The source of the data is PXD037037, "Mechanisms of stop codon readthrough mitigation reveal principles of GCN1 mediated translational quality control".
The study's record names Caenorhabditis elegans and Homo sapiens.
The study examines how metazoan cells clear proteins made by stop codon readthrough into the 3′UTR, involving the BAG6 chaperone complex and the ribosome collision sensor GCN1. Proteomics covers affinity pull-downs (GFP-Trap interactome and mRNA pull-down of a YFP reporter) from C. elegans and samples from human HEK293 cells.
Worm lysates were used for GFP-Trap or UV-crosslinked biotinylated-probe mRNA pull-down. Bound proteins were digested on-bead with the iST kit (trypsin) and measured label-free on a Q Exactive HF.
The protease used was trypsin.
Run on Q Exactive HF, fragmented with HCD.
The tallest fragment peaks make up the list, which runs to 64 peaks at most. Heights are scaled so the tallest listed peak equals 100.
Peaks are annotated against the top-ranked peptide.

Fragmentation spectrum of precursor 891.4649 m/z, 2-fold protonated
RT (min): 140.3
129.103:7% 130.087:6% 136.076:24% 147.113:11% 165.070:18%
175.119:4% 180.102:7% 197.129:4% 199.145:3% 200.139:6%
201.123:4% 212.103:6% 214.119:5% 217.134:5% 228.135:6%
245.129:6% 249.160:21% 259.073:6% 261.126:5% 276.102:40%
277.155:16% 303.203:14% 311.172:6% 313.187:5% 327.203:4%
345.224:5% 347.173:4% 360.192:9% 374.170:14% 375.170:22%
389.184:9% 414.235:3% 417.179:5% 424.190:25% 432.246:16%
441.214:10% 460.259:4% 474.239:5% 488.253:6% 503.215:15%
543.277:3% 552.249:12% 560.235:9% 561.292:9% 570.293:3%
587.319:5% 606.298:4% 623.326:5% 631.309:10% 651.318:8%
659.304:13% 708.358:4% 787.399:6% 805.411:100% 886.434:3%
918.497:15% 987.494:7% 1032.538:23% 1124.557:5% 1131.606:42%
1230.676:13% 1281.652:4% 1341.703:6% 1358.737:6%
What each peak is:
* 147.11 = y1
* 303.20 = y3
* 432.25 = y4
* 561.29 = y5
* 708.36 = y6
* 805.41 = y7
* 918.50 = y8
* 1032.54 = y9
* 1131.61 = y10
* 1230.68 = y11
* 1358.74 = y12
* 277.16 = b2
* 424.19 = b3
* 552.25 = b4
* 651.32 = b5
* 129.10 = y1-H2O
* 130.09 = y1-NH3
* 414.24 = y4-H2O
* 543.28 = y5-H2O
* 787.40 = y7-H2O
* 1341.70 = y12-NH3
* 360.19 = b3-CH4SO
* 488.25 = b4-CH4SO
* 587.32 = b5-CH4SO
* 249.16 = a2
* 623.33 = a5
* 199.15 = int. VV
* 200.14 = int. QV-CO
* 214.12 = int. VN
* 217.13 = int. PF-CO
* 228.14 = int. QV
* 245.13 = int. PF
* 261.13 = int. LM[Oxidation]
* 276.10 = int. M[Oxidation]Q
* 313.19 = int. VVN
* 327.20 = int. QVV
* 374.17 = int. PFE
* 375.17 = int. M[Oxidation]QV
* 389.18 = int. LM[Oxidation]Q
* 474.24 = int. M[Oxidation]QVV
* 503.22 = int. PFEE
* 560.24 = int. PFEEG
* 659.30 = int. PFEEGV
* 136.08 = imm Y
Peptide: YLM[Oxidation]QVVNIPFEEGVK, 0.99
Monoisotopic mass: 1780.9070 Da | Precursor error: +4.6 ppm | Protein: ATP synthase F(0) complex subunit e, mitochondrial (CELE_R04F11.2, Q21732) | Location: 82-96 | Organism: Caenorhabditis elegans